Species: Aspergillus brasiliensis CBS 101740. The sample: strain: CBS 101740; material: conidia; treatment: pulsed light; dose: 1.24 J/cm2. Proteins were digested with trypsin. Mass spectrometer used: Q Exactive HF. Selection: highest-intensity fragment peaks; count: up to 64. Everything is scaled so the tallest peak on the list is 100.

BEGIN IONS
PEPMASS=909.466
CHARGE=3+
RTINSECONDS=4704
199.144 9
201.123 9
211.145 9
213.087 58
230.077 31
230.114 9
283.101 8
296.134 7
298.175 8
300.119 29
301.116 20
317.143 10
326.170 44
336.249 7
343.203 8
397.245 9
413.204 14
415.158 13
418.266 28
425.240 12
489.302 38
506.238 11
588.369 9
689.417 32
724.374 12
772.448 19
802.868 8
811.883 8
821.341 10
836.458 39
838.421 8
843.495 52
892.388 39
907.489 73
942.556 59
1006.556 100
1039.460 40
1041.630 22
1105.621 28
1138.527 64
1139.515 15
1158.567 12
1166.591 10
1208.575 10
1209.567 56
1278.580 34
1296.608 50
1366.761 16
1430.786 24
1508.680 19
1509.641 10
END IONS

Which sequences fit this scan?
NDANPATHAFVASPDLVVAM(ox)TVAGTLK, probability 99%

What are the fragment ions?
internal-VV (199.144), y(4)-NH3 2+ (201.123), internal-PD (213.087), b(2) (230.077), internal-AGT (230.114), b(3)-H2O (283.101), internal-SPD (300.119), b(3) (301.116), internal-PDL (326.170), internal-SPDL (413.204), b(4) (415.158), y(4) (418.266), internal-PDLV (425.240), y(5) (489.302), y(6) (588.369), y(7) (689.417), b(16)-NH3 2+ (802.868), b(8) (821.341), y(8) (836.458), y(9)-CH4SO (843.495), b(9) (892.388), y(9) (907.489), y(10)-CH4SO (942.556), y(10) (1006.556), b(10) (1039.460), y(11)-CH4SO (1041.630), y(11) (1105.621), b(11) (1138.527), b(12) (1209.567), b(13)-H2O (1278.580), b(13) (1296.608), y(14) (1430.786), b(15) (1508.680)

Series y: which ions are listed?
y4, y5, y6, y7, y8, y9, y10, y11 and y14.

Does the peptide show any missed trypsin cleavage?
Zero.